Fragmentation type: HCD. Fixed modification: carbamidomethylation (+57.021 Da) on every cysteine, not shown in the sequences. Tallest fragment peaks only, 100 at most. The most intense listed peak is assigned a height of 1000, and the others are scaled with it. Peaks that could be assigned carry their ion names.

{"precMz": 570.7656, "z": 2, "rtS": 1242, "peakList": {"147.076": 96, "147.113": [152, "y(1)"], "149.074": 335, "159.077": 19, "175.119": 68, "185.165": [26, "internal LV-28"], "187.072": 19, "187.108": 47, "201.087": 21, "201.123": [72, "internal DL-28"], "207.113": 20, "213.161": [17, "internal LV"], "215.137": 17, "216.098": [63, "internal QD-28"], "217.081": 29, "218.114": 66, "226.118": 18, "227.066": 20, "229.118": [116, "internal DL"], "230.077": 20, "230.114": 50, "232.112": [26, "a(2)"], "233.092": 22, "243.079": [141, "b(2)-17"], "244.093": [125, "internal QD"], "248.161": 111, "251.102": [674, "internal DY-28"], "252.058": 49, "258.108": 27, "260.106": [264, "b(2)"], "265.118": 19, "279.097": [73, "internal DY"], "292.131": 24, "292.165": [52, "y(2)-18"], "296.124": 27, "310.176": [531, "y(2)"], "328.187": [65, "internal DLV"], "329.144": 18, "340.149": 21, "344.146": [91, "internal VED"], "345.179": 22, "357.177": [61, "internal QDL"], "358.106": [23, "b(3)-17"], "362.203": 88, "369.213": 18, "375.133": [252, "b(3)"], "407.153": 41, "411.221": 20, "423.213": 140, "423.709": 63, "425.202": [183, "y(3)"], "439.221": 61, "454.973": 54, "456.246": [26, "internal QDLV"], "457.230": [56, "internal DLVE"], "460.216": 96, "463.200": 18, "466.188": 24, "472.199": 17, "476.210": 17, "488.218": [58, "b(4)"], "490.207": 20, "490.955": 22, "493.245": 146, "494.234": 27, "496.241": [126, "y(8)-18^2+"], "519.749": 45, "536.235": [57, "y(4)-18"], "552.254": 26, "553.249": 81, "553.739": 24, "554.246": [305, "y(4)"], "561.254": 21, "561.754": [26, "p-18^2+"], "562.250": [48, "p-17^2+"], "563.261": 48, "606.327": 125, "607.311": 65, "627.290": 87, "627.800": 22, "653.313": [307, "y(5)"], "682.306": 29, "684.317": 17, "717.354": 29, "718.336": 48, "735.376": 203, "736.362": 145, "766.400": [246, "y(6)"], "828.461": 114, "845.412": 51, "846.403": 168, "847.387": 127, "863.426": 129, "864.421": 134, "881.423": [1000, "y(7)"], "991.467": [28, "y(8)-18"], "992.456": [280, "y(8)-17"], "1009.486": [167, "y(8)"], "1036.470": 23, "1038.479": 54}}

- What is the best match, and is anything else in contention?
  MQDLVEDYK [high, 99%]

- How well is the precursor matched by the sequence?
  The m/z calculates to 570.7657, so the error is -0.2 ppm.

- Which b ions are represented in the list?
  b2, b3 and b4.